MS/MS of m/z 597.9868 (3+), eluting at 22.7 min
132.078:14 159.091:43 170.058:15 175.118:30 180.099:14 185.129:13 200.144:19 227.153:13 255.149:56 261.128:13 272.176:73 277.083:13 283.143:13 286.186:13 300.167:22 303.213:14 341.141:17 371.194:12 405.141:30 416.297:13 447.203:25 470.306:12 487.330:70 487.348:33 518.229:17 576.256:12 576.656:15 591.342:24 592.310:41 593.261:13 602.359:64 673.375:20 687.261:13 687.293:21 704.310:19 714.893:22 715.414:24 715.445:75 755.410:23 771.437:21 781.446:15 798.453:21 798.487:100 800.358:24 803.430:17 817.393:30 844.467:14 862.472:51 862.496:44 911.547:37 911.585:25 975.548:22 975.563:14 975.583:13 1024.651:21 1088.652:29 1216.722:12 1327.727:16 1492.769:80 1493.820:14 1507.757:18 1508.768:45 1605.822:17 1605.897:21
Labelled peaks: Imm-W (159.091) | y1 (175.118) | int(AL) (185.129) | y3-NH3++ (200.144) | int(LM[+15.9949]) (261.128) | a2 (272.176) | int(M[+15.9949]E) (277.083) | y2-NH3 (286.186) | b2 (300.167) | y2 (303.213) | int(EQL) (371.194) | int(M[+15.9949]EQ) (405.141) | y3 (416.297) | b3 (447.203) | y4-NH3 (470.306) | y4 (487.330) | int(LM[+15.9949]EQ) (518.229) | b4 (576.256) | parent-CH4SO+++ (576.656) | parent-NH3+++ (592.310) | y5 (602.359) | y11++ (673.375) | b5-NH3 (687.293) | b5 (704.310) | y6 (715.445) | y13-CH4SO++ (771.437) | y7-CH4SO (798.487) | b6-NH3 (800.358) | y13++ (803.430) | b6 (817.393) | y7-H2O (844.467) | y7 (862.472) | y8 (975.563) | y9-CH4SO (1024.651) | y9 (1088.652) | y10 (1216.722) | y11-H2O (1327.727) | y12 (1492.769) | y13 (1605.897)
First choice: WLM[+15.9949]EQLIM[+15.9949]IDALKR
How sure: 99%
Lower-ranked matches: -
Modifications: oxidation on M3 and oxidation on M8
Intensity explained: 67%
Bonds covered: 13 of 13
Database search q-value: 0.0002

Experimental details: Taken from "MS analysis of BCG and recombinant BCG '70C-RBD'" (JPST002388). Sample conditions: organism: Mycobacterium bovis BCG; medium: Sauton medium; extract: SDS-PAGE gel band, in-gel trypsin digest. Digestion protease: trypsin. Instrument = TripleTOF 5600.